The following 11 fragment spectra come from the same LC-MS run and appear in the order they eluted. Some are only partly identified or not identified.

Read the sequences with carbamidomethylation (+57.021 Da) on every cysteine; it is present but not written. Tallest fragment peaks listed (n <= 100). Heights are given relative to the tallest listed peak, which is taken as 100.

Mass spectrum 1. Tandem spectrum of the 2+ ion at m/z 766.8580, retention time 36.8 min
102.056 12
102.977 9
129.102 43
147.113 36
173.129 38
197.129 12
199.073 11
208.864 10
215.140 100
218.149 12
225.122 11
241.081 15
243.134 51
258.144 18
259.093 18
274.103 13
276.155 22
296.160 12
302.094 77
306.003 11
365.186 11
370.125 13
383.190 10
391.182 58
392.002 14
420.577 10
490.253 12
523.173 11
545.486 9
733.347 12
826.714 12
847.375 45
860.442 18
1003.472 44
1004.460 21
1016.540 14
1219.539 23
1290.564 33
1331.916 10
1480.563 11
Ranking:
1) EIASEGVNDQVN[Deamidated]EK (99%)
Peak labels: a1 102.056, y1-H2O 129.102, y1 147.113, a2 215.140, b2-H2O 225.122, b2 243.134, y2-H2O 258.144, internal SEG 274.103, y2 276.155, b3-H2O 296.160, b4-H2O 383.190, y3 391.182, y4 490.253, y6 733.347, y7 847.375, y9 1003.472, y11 1219.539, y12 1290.564

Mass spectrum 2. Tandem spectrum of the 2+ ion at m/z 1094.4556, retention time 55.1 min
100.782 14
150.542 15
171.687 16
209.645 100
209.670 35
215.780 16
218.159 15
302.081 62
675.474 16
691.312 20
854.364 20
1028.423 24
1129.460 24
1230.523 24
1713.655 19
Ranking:
1) AYDYEDSLTTSSGTTM[Oxidation]EGSR selected as M+1 (60%)
Peak labels: y8 854.364, y10 1028.423, y11 1129.460, y12 1230.523

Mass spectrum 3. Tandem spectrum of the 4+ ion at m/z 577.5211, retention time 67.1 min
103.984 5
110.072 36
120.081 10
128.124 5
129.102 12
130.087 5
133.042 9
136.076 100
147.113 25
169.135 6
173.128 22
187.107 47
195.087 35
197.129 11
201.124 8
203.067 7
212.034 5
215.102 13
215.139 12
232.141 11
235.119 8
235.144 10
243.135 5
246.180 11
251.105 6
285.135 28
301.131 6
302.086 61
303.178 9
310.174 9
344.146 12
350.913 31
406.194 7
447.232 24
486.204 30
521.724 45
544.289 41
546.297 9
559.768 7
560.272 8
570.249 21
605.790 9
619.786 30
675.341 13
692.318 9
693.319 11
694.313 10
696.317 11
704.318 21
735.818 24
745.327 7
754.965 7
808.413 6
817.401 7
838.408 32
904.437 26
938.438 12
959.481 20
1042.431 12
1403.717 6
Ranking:
1) HFTFEGHDAPVYSICPHYK selected as M+2 (99%)
Peak labels: imm(H) 110.072, imm(F) 120.081, y1-H2O 129.102, y1-NH3 130.087, imm(C(cam)) 133.042, imm(Y) 136.076, y1 147.113, internal PV-CO 169.135, internal SI-CO 173.128, internal GH 195.087, internal PV 197.129, internal SI 201.124, internal PH 235.119, b2 285.135, internal HY 301.131, y2 310.174, y5-NH3 2+ 344.146, y3 447.232, b8 2+ 486.204, b9 2+ 521.724, y4 544.289, b10 2+ 570.249, b11 2+ 619.786, b12-H2O 2+ 692.318, y5 704.318, b13-H2O 2+ 735.818, y6 817.401, y7 904.437, b9 1042.431

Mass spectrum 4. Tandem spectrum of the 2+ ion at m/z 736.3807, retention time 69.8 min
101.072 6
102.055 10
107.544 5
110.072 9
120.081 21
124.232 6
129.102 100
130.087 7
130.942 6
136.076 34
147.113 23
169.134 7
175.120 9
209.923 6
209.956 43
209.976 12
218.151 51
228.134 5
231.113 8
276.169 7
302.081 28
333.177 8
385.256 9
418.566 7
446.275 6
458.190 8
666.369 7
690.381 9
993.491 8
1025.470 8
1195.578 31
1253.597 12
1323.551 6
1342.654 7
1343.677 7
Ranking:
1) KFGLSVDYVEDAK selected as M+1 (99%)
Peak labels: imm(E) 102.055, imm(F) 120.081, y1-H2O 129.102, y1-NH3 130.087, imm(Y) 136.076, y1 147.113, y2 218.151, b2 276.169, y3 333.177, b4 446.275, y9 1025.470, y11 1195.578, b11 1253.597, y12 1342.654

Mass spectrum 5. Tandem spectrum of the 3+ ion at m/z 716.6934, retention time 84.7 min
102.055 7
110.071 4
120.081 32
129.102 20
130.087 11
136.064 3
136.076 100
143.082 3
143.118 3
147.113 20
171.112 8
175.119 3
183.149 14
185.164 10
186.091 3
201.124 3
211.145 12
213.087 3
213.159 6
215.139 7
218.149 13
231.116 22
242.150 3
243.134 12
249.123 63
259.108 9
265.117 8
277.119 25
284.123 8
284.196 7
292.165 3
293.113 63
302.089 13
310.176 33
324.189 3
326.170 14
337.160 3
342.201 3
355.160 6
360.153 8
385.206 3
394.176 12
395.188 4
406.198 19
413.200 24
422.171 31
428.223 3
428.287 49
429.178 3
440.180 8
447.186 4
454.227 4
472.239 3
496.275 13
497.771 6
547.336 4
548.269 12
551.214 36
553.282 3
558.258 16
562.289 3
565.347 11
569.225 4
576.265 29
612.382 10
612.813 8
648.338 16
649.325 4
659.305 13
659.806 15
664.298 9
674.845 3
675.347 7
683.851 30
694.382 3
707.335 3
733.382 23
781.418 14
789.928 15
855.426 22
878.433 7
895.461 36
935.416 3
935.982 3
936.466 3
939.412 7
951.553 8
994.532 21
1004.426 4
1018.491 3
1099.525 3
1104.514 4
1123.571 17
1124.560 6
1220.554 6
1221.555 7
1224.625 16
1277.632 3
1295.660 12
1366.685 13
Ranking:
1) EFYELVAATEVNSEHPLAK selected as M+1 (99%)
Peak labels: a1 102.055, imm(H) 110.071, imm(F) 120.081, y1-H2O 129.102, y1-NH3 130.087, imm(Y) 136.076, internal AA 143.082, internal VA-CO 143.118, y1 147.113, internal VA 171.112, internal PL-CO 183.149, internal LV-CO 185.164, y2-NH3 201.124, internal PL 211.145, internal LV 213.159, internal EL-CO 215.139, y2 218.149, internal VAA 242.150, internal EL 243.134, a2 249.123, b2-H2O 259.108, internal YE-CO 265.117, b2 277.119, internal LVA 284.196, internal YE 293.113, internal ELV 342.201, internal YEL 406.198, b3-H2O 422.171, y4 428.287, b3 440.180, y9 2+ 497.771, b4-H2O 551.214, y10-H2O 2+ 553.282, y10 2+ 562.289, y5 565.347, b4 569.225, y11 2+ 612.813, y12 2+ 648.338, b5-H2O 664.298, y13-H2O 2+ 674.845, y13-NH3 2+ 675.347, y13 2+ 683.851, y6 694.382, y14 2+ 733.382, y7 781.418, y15 2+ 789.928, y8-NH3 878.433, y8 895.461, y17 2+ 935.982, y9 994.532, y10 1123.571, y11 1224.625, y12-H2O 1277.632, y12 1295.660, y13 1366.685

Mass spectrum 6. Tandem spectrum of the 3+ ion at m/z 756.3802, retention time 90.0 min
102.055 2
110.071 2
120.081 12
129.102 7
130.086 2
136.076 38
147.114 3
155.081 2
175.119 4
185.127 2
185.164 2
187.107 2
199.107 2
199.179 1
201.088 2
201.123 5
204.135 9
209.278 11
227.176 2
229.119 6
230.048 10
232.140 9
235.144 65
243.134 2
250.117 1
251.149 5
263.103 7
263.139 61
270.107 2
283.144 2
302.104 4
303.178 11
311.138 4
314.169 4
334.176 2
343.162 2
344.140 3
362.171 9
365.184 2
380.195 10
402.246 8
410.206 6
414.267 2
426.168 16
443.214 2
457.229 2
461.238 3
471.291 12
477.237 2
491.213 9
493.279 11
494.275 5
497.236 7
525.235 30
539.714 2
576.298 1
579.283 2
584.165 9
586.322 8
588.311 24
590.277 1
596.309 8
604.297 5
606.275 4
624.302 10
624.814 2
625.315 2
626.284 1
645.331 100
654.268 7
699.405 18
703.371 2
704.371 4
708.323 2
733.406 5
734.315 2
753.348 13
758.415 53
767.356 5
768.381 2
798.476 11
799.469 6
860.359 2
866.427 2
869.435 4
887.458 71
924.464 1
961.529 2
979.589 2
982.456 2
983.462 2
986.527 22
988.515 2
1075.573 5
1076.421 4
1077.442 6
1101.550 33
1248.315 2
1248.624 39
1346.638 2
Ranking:
1) FAKEGQTGEKDLGM[Oxidation]LNEVQR selected as M+1 (30%)
Peak labels: imm(E) 102.055, imm(F) 120.081, y1 175.119, y2 303.178, y5-H2O 2+ 314.169, internal NEV 343.162, y3 402.246, b8 2+ 410.206, y5 645.331, y6 758.415

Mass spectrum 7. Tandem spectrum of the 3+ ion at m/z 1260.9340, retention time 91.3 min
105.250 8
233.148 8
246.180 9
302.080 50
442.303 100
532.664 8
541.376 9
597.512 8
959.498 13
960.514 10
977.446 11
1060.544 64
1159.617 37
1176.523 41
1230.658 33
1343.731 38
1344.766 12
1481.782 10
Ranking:
1) NNDSCVVSGDETVEKNEEGCVILAVTSSDEVPVVK selected as M+2 (50%)
Peak labels: y2 246.180, y4 442.303, y5 541.376, y9 959.498, y10 1060.544, y11 1159.617, y12 1230.658, y13 1343.731

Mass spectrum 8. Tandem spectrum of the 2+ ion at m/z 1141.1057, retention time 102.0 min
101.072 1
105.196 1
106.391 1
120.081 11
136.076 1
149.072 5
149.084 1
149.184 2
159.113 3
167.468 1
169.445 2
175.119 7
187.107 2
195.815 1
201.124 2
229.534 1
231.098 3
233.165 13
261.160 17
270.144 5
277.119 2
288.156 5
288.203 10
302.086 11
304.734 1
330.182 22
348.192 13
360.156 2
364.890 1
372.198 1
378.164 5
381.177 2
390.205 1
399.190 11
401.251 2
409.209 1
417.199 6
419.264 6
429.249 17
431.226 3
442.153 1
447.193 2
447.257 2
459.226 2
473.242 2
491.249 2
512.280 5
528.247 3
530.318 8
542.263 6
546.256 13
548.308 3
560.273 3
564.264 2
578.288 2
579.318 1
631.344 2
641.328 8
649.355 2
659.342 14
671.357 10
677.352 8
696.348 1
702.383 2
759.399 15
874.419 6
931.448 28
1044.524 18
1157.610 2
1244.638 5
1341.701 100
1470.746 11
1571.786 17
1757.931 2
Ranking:
1) LSSEQAASGVKVDPTTIGKYAR selected as M+3 (55%)
Peak labels: imm(Q) 101.072, imm(Y) 136.076, y1 175.119, b2 201.124, b3-H2O 270.144, b3 288.156, b4-H2O 399.190, b4 417.199, b12 2+ 579.318, b12 1157.610, b15 1470.746, b16 1571.786

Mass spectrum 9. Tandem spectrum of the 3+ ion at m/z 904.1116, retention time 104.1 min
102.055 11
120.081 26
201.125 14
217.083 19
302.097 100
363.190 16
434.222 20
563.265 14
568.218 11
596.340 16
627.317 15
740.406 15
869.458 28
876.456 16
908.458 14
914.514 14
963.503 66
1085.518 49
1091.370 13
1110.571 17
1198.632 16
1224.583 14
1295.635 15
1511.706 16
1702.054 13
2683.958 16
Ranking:
1) RNADLGLESEISEANFSSLLEASEK selected as M+1 (99%)
Peak labels: imm(E) 102.055, imm(F) 120.081, internal ES 217.083, y3 363.190, y4 434.222, y5 563.265, b6 627.317, b7 740.406, b8 869.458, y8 876.456, y9 963.503, b10 1085.518, y10 1110.571, y12 1295.635, y14 1511.706

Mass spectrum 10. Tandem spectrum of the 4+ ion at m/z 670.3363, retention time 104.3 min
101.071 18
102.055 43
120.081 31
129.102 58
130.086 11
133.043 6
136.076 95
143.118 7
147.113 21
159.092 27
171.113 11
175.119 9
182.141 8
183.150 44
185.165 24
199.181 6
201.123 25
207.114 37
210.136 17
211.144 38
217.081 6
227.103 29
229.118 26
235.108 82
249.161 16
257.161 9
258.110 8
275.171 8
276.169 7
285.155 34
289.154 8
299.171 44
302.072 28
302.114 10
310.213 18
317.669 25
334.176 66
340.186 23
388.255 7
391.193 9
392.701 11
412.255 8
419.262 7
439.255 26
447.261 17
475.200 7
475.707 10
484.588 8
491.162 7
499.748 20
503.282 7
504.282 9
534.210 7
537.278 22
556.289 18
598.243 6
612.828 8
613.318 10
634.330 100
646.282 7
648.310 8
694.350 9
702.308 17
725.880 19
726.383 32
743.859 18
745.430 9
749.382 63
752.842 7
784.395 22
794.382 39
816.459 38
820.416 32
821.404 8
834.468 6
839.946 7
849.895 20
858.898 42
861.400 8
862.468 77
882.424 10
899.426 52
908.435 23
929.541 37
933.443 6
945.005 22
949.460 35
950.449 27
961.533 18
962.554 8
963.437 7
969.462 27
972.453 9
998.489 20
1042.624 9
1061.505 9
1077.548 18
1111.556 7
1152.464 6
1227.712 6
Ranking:
1) KLAESYGLVETDFFKEWPSQFR selected as M+1 (99%)
Peak labels: imm(Q) 101.071, imm(E) 102.055, imm(F) 120.081, imm(Y) 136.076, imm(W) 159.092, y1 175.119, y5 2+ 317.669, internal YGL 334.176, y4 537.278, y5 634.330, y11 2+ 743.859, b7 749.382, y12 2+ 794.382, y6 820.416, a8 834.468, y13-H2O 2+ 849.895, y13 2+ 858.898, b8 862.468, y14-H2O 2+ 899.426, y14 2+ 908.435, y7 949.460, b9 961.533, y8 1077.548

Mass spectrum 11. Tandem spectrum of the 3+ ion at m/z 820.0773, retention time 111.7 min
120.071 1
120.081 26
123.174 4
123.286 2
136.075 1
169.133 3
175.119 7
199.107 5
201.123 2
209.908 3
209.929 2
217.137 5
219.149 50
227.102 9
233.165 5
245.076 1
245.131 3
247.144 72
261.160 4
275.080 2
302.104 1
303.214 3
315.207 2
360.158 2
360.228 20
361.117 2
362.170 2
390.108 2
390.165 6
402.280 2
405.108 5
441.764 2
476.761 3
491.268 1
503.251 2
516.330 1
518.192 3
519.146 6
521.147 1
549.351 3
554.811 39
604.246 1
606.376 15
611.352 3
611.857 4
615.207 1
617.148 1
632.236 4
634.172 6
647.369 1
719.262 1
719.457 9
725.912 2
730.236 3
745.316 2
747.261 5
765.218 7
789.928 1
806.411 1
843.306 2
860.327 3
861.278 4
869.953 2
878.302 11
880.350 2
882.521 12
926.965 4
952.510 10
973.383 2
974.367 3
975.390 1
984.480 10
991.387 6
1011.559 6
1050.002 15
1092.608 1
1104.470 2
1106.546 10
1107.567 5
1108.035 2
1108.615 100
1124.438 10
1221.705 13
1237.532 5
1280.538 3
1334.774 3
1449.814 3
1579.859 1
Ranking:
1) VFIMDNCEDIIPDYLGFVKGI (99%)
Peak labels: imm(F) 120.081, imm(Y) 136.075, internal IM-CO 217.137, a2 219.149, internal FI-CO 233.165, internal ED 245.076, internal IM 245.131, b2 247.144, internal FI 261.160, internal NC 275.080, internal IMD 360.158, b3 360.228, internal DNC 390.108, internal CED 405.108, b4 491.268, internal CEDI 518.192, y10 2+ 554.811, y11 2+ 611.352, y11 2+ isotope 611.857, y14 2+ 789.928, y15 2+ 869.953, y16 2+ 926.965, y17 2+ 984.480, b8-H2O 991.387, y9 1011.559, y18 2+ 1050.002, y19 2+ 1106.546, y10 1108.615, b9 1124.438, y11 1221.705, b10 1237.532, y12 1334.774, y13 1449.814

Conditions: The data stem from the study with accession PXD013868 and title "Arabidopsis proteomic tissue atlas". Species of origin: Arabidopsis thaliana. Atlas of the proteome and phosphoproteome of 30 tissues of Arabidopsis thaliana Col-0, with protein complex profiling by size-exclusion chromatography in leaf, flower and root, and a seed protein chase experiment with cycloheximide or MG132 over 8 to 24 h. Each sample was deeply fractionated offline, so runs are fractions of samples. Experimental condition: strain: Columbia-0; genotype: wild type. The sample was digested using trypsin. The instrument in this experiment was Q Exactive HF; ions were fragmented by HCD.